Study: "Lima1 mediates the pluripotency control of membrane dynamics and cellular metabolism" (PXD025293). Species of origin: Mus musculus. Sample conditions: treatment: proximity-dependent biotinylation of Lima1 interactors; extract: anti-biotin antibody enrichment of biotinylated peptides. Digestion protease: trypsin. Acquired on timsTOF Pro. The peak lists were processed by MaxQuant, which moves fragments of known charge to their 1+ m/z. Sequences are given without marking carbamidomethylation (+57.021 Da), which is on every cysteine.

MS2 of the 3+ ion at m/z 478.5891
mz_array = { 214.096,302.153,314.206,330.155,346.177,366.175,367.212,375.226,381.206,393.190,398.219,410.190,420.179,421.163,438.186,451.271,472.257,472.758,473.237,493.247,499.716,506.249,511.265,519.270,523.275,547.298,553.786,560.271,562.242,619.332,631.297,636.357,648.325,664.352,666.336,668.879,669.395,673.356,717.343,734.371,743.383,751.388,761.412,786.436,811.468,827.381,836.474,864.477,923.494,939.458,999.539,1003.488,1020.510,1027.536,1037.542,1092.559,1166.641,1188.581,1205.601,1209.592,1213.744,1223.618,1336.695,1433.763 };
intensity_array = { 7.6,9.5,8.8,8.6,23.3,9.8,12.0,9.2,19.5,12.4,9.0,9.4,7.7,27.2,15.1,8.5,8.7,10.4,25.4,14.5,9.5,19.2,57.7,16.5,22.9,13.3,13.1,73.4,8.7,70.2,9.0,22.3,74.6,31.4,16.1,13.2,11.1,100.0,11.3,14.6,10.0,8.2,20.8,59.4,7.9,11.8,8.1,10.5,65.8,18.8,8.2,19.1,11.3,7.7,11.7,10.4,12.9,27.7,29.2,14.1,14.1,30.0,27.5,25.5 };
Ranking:
* PLWNHLLSYYK (confidence 99%)
PTMs: none | Chemical formula: C71H100N16O16 | Calculated mass: 1432.7503 Da | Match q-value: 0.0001
Assigned peaks: 473.237 = y(3), 560.271 = y(4), 673.356 = y(5), 786.436 = y(6), 923.494 = y(7), 1037.542 = y(8), 519.270 = y(8)^2, 1223.618 = y(9), 1336.695 = y(10), 511.265 = b(4), 648.325 = b(5), 761.412 = b(6), 381.206 = b(6)^2, 1020.510 = y(8)-NH3, 1205.601 = y(9)-H2O, 493.247 = b(4)-H2O, 631.297 = b(5)-NH3, 472.257 = b(8)-H2O^2, 472.758 = b(8)-NH3^2, 553.786 = b(9)-H2O^2, 1433.763 = p, 314.206 = internal-LLS, 438.186 = internal-WNH